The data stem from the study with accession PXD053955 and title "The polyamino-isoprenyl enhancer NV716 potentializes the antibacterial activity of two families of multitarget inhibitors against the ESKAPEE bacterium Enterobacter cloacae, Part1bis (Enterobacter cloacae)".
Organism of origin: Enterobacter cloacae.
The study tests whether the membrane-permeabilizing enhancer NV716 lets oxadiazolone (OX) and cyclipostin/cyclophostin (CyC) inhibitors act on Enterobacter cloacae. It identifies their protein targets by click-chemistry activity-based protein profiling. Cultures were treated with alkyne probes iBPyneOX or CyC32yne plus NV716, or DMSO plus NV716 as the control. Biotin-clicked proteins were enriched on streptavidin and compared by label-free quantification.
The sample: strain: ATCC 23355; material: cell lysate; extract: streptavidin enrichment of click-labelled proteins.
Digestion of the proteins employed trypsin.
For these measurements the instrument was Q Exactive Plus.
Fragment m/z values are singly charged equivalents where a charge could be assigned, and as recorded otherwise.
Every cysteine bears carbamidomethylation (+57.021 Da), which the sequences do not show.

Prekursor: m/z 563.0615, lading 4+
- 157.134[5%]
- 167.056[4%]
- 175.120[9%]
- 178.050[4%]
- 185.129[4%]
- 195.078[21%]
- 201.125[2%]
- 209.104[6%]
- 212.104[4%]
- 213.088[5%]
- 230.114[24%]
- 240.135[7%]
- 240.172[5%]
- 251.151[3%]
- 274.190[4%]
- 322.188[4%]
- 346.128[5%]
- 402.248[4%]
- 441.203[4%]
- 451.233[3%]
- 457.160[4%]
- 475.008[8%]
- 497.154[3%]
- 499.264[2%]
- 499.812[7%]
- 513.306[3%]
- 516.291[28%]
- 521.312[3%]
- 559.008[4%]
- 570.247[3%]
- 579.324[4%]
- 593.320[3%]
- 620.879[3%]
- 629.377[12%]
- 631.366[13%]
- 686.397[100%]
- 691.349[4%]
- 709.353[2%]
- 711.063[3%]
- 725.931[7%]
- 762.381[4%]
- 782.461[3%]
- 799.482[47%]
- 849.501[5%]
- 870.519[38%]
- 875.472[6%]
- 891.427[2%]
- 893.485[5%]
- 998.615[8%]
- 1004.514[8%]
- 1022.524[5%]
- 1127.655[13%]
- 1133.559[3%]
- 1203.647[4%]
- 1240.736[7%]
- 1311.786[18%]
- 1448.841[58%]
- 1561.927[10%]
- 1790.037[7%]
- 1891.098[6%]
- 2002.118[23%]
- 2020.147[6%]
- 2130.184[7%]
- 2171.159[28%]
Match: TQETDLLHAIEKALGINQVR [99%]
Calculated mass: 2248.2175 Da
Error: -0.3 ppm
Intensity explained: 73%
Bonds covered: 18 of 19
Observed mass: 2248.217 Da
Residues whose order the peaks leave open: T1-Q2
Peak identities: AI-CO internal (157.134), y1+ (175.120), AI internal (185.129), HA internal (209.104), b2-H2O+ (212.104), b2-NH3+ (213.088), b2+ (230.114), LH internal (251.151), y2+ (274.190), LHA internal (322.188), ETD internal (346.128), y3+ (402.248), HAIE internal (451.233), y4-NH3+ (499.264), y9++ (499.812), y4+ (516.291), y14+++ (521.312), y15+++ (559.008), y11++ (620.879), y5+ (629.377), y6+ (686.397), y7-NH3+ (782.461), y7+ (799.482), y8+ (870.519), y9+ (998.615), y10+ (1127.655), y11+ (1240.736), y12+ (1311.786), y13+ (1448.841), y14+ (1561.927), y16+ (1790.037), y17+ (1891.098), y18-H2O+ (2002.118), y19-H2O+ (2130.184)